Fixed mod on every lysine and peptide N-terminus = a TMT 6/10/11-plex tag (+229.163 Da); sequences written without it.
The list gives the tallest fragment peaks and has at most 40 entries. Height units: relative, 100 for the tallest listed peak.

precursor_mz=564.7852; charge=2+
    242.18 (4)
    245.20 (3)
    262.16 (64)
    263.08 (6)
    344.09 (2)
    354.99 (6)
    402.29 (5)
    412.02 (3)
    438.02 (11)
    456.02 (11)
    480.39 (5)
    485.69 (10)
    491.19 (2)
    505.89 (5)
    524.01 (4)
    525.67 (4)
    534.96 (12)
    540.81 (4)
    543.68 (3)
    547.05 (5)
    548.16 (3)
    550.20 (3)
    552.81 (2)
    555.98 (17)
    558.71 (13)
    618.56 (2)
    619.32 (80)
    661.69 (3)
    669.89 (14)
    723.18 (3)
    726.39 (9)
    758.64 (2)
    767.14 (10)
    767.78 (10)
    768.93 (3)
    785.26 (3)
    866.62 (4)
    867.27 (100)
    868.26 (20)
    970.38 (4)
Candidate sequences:
- NFGFGDSR, probability 0.90
Calculated mass: 1127.5563 Da | Mass error: -0.4 ppm | Explained intensity: 45% | Protein match: Heterogeneous nuclear ribonucleoproteins A2/B1 (HNRNPA2B1, P22626) | Residues: 206-213 | Stretches of unproven order: G3-D6, S7-R8
Matched peaks:
- y2-NH3, 245.20
- y2, 262.16
- b1, 344.09
- b2, 491.19
- precursor-H2O^2, 555.98
- y7, 785.26
- b6, 867.27
- b6 13C, 868.26

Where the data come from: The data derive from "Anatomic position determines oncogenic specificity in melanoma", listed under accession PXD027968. Derived from Homo sapiens. The sample: strain: WM3918; material: melanoma cells; genotype: CRKL overexpression; extract: anti-V5 immunoprecipitation; multiplexed groups: V5-tagged CRKL bait (6 replicates) and untagged CRKL control (5 replicates). Protease for the digest: trypsin. Instrument = Orbitrap Fusion Lumos; fragmentation = CID. Fragments were measured at unit resolution, so match them within 0.5 m/z.